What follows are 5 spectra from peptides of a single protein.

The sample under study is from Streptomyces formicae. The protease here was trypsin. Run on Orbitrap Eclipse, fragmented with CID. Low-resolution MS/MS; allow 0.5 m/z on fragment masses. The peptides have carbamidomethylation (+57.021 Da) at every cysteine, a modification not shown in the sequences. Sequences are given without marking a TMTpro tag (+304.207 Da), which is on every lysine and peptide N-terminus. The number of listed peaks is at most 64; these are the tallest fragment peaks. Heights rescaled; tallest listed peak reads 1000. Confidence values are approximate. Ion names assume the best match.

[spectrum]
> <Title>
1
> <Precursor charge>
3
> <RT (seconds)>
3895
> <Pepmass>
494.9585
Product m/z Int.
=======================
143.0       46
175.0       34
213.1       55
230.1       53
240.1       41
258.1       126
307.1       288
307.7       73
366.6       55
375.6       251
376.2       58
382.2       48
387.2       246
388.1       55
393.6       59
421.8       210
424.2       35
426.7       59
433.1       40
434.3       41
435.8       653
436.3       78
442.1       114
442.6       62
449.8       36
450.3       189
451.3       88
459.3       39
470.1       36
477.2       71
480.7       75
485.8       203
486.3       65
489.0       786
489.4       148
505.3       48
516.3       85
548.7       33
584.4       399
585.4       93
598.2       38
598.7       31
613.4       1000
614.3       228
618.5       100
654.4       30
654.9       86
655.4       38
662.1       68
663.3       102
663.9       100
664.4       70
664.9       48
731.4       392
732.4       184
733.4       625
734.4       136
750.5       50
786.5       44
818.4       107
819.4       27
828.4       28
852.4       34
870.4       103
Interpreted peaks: 175.0 [y1]; 307.1 [y5(2+)]; 375.6 [y6(2+)]; 387.2 [y3]; 388.1 [y3+i]; 433.1 [y7(2+)]; 435.8 [b5(2+)]; 477.2 [a2]; 489.0 [p-H2O(3+)]; 505.3 [b2]; 516.3 [y4]; 613.4 [y5]; 614.3 [y5+i]; 618.5 [b3]; 654.9 [b9(2+)]; 733.4 [b4]; 734.4 [b4+i]; 750.5 [y6]; 870.4 [b5]
Proposed peptides:
#1 SLLDHPEVLR [0.99]

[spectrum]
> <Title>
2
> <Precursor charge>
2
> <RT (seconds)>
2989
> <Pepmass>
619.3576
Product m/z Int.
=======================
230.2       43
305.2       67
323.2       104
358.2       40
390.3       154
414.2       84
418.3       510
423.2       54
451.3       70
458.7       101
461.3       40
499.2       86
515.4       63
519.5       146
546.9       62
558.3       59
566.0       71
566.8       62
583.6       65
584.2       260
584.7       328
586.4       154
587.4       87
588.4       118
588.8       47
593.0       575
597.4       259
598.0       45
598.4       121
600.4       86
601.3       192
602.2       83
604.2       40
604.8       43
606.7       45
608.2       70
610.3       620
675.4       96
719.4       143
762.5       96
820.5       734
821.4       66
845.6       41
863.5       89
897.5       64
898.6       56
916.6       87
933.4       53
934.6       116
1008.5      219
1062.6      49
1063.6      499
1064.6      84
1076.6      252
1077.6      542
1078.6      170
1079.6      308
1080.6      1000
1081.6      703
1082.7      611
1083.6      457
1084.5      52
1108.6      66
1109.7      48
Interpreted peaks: 358.2 [y3-NH3]; 390.3 [a1]; 418.3 [b1]; 519.5 [b2]; 600.4 [b3-H2O]; 610.3 [p-H2O(2+)]; 675.4 [b4]; 719.4 [y7]; 762.5 [b5]; 820.5 [y8]; 821.4 [y8+i]; 845.6 [b6-H2O]; 863.5 [b6]; 916.6 [b7-H2O]; 934.6 [b7]; 1063.6 [b8]; 1064.6 [b8+i]
Proposed peptides:
#1 ITVGSTAER [0.99]

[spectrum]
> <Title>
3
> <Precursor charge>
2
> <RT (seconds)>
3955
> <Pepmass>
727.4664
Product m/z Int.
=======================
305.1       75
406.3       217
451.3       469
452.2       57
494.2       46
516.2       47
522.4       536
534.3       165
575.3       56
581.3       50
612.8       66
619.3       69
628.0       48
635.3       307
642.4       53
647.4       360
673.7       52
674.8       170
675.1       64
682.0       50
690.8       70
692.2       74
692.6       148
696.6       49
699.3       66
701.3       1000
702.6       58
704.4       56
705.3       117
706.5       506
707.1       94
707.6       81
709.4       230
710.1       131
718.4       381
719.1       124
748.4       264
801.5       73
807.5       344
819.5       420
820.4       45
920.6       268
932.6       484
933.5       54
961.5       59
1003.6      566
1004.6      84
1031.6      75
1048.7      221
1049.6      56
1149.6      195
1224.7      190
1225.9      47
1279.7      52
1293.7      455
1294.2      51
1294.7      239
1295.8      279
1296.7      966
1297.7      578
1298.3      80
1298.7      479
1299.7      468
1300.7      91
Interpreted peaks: 406.3 [b1]; 451.3 [y1]; 452.2 [y1+i]; 516.2 [b2-H2O]; 522.4 [y2]; 534.3 [b2]; 619.3 [a3]; 635.3 [y3]; 647.4 [b3]; 706.5 [y4]; 718.4 [p-H2O(2+)]; 748.4 [b4]; 801.5 [b5-H2O]; 807.5 [y5]; 819.5 [b5]; 820.4 [b5+i]; 920.6 [y6]; 932.6 [b6]; 933.5 [b6+i]; 1003.6 [b7]; 1004.6 [b7+i]; 1031.6 [y7-NH3]; 1048.7 [y7]; 1049.6 [y7+i]
Proposed peptides:
#1 TQLTALAK [0.99]

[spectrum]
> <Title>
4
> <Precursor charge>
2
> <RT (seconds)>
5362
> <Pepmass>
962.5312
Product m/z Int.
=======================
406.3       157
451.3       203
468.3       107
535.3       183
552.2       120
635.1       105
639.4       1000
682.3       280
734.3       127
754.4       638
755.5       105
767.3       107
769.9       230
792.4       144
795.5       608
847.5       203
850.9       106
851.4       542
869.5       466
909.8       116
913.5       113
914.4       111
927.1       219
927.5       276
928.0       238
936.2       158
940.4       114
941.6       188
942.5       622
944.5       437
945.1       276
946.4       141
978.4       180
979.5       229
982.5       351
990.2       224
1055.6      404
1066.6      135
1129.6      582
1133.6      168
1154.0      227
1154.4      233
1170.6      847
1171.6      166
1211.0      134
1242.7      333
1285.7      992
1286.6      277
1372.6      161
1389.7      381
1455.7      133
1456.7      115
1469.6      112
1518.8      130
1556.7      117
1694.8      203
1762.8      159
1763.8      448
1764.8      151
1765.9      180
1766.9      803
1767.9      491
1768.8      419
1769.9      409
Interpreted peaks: 406.3 [b1]; 451.3 [y1]; 535.3 [b2]; 552.2 [y2]; 639.4 [y3]; 682.3 [b3]; 754.4 [y4]; 755.5 [y4+i]; 795.5 [b4]; 869.5 [y5]; 942.5 [b5]; 982.5 [y6]; 1055.6 [b6]; 1129.6 [y7]; 1170.6 [b7]; 1171.6 [b7+i]; 1242.7 [y8]; 1285.7 [b8]; 1286.6 [b8+i]; 1372.6 [b9]; 1389.7 [y9]; 1455.7 [b10-H2O]; 1456.7 [b10-H2O+i]; 1518.8 [y10]
Proposed peptides:
#1 TEFLFLDDSTK [0.99]

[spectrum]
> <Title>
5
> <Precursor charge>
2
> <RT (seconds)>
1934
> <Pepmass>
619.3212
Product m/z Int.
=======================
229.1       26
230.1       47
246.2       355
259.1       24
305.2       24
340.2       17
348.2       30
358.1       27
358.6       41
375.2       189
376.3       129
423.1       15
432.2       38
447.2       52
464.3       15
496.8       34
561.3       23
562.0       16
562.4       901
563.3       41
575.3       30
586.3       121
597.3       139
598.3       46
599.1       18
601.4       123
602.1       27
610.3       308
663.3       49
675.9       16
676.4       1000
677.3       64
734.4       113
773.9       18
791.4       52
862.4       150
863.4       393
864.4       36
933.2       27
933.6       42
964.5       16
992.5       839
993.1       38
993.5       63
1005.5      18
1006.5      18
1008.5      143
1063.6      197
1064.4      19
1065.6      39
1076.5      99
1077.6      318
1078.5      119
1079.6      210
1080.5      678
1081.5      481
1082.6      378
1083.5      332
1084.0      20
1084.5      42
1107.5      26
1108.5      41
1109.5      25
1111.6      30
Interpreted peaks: 229.1 [y2-NH3]; 246.2 [y2]; 348.2 [a1]; 375.2 [y3]; 376.3 [b1]; 447.2 [b2]; 562.4 [b3]; 563.3 [b3+i]; 575.3 [y5]; 610.3 [p-H2O(2+)]; 663.3 [b4]; 676.4 [y6]; 677.3 [y6+i]; 734.4 [b5]; 791.4 [y7]; 862.4 [y8]; 863.4 [b6]; 864.4 [b6+i]; 992.5 [b7]; 1063.6 [b8]; 1064.4 [b8+i]
Proposed peptides:
#1 AADTAEEAR [0.99]

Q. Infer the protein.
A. Phosphoenolpyruvate-protein phosphotransferase (KY5_1120, A0A291Q3P3).

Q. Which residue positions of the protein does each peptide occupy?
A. ITVGSTAER (92-100), TEFLFLDDSTK (289-299), SLLDHPEVLR (355-364), TQLTALAK (365-372), AADTAEEAR (538-546).

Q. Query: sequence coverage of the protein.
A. 47 of 556 residues; coverage 8%.